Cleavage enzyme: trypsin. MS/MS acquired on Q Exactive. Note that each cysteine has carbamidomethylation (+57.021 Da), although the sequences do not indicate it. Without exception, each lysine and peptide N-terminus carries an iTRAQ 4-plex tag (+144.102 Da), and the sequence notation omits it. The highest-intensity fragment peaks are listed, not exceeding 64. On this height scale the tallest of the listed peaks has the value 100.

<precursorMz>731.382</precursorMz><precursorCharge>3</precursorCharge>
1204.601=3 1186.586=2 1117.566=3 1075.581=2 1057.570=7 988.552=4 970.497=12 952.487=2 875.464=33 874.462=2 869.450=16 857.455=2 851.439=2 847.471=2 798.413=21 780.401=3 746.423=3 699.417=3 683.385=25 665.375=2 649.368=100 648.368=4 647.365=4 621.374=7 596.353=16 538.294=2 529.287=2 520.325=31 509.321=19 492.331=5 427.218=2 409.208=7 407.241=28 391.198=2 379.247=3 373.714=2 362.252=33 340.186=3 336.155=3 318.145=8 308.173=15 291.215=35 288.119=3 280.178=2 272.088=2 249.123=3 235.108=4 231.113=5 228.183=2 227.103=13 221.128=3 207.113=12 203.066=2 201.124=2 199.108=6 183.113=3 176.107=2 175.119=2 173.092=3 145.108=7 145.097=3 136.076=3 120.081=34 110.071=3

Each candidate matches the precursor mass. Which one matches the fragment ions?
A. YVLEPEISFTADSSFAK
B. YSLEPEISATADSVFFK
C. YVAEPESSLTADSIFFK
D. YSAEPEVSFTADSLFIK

Answer: A
Matched fragment ions of the b and y series: 18 for A, 3 for B, 3 for C and 2 for D.

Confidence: confident
Peak identities: 120.081 is imm F, 136.076 is imm Y, 145.097 is internal TA-CO, 145.108 is cleaved tag, 173.092 is internal TA, 183.113 is internal IS-H2O, 199.108 is internal EP-CO, 201.124 is internal IS, 203.066 is internal DS, 207.113 is internal SF-CO, 221.128 is internal FT-CO, 227.103 is internal EP, 231.113 is internal FT-H2O, 235.108 is internal SF, 249.123 is internal FT, 280.178 is a1, 288.119 is internal TAD, 291.215 is y1, 308.173 is b1, 318.145 is internal SFT-H2O, 336.155 is internal SFT, 340.186 is internal LEP, 362.252 is y2, 379.247 is a2, 391.198 is y6-NH3^2+, 407.241 is b2, 427.218 is internal PEIS, 492.331 is a3, 509.321 is y3, 520.325 is b3, 596.353 is y4, 621.374 is a4, 649.368 is b4, 665.375 is y5-H2O, 683.385 is y5, 746.423 is b5, 780.401 is y6-H2O, 798.413 is y6, 847.471 is a6, 851.439 is y7-H2O, 857.455 is b6-H2O, 869.450 is y7, 875.464 is b6, 952.487 is y8-H2O, 970.497 is y8, 988.552 is b7, 1057.570 is b8-H2O, 1075.581 is b8, 1117.566 is y9, 1186.586 is y10-H2O, 1204.601 is y10